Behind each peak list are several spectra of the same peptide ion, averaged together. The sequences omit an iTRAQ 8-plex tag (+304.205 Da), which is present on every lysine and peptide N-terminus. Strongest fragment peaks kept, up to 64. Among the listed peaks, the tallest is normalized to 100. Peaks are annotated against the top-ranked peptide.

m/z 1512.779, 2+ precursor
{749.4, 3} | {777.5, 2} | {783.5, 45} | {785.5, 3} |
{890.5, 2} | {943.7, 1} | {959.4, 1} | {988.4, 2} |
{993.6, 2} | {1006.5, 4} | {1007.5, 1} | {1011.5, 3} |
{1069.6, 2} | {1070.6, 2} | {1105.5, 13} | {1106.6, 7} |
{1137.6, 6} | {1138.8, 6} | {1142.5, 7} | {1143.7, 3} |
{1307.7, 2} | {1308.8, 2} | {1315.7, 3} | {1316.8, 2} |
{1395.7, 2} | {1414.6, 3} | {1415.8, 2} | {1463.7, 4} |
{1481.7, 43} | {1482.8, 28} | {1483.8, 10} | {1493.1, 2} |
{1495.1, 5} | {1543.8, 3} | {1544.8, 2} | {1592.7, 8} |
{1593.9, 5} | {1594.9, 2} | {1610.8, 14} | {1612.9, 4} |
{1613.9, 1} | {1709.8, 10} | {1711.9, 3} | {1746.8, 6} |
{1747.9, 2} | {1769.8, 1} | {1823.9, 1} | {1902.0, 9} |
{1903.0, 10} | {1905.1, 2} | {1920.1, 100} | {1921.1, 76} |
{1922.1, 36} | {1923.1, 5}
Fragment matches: 749.4 (b4), 783.5 (y7), 988.4 (b7-H2O), 993.6 (y9-H2O), 1006.5 (b7), 1007.5 (b7 iso1), 1011.5 (y9), 1105.5 (b8), 1106.6 (b8 iso1), 1138.8 (y21 2+), 1142.5 (y10), 1143.7 (y10 iso1), 1315.7 (b10), 1316.8 (b10 iso1), 1463.7 (y13-H2O), 1481.7 (y13), 1482.8 (y13 iso1), 1543.8 (b12), 1544.8 (b12 iso1), 1592.7 (y14-H2O), 1593.9 (y14-H2O iso1), 1610.8 (y14), 1612.9 (a13), 1709.8 (y15), 1902.0 (y17-H2O), 1903.0 (y17-H2O iso1), 1920.1 (y17), 1921.1 (y17 iso1)
Candidates, best first:
1. ISQ[+0.9840]DSGLVPIVEPEIMLDGEHGIDR [high]
PTMs: deamidation on Q3; Source protein: Fructose-bisphosphate aldolase 1, chloroplastic (FBA1, Q9SJU4); Residues: 215-239

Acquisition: Sample from Arabidopsis thaliana. Fragmented by CID. Fragment tolerance: 0.5 m/z.